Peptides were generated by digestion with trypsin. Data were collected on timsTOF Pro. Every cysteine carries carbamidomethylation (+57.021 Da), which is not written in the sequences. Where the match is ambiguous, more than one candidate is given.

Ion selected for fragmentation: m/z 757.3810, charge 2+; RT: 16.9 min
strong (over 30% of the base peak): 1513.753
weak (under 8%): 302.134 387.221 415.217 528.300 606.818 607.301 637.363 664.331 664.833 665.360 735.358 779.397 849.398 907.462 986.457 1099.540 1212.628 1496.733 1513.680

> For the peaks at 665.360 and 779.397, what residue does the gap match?
The difference is 114.037, which corresponds to asparagine (N), residue mass 114.043.

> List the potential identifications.
1) SVDILHNQPFMGR: 0.99

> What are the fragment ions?
precursor 1513.753
y8 986.457
y7 849.398
y5 607.301
y9 1099.540
b3 302.134
y10 1212.628
b6 665.360
y11^2 iso1 664.833
b4 415.217
b8 907.462
b5 528.300
y11^2 664.331
y6 735.358
a4 387.221
y10^2 606.818
b7 779.397
a6 637.363

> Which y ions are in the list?
y5, y6, y7, y8, y9, y10 and y11.

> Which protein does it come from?
RNP-1 like RNA-binding protein (Amuc_0967, B2UQR4), residues 156 to 168.

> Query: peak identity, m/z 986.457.
The ion y8 accounts for m/z 986.457: the last 8 residues (HNQPFMGR), charge 1+.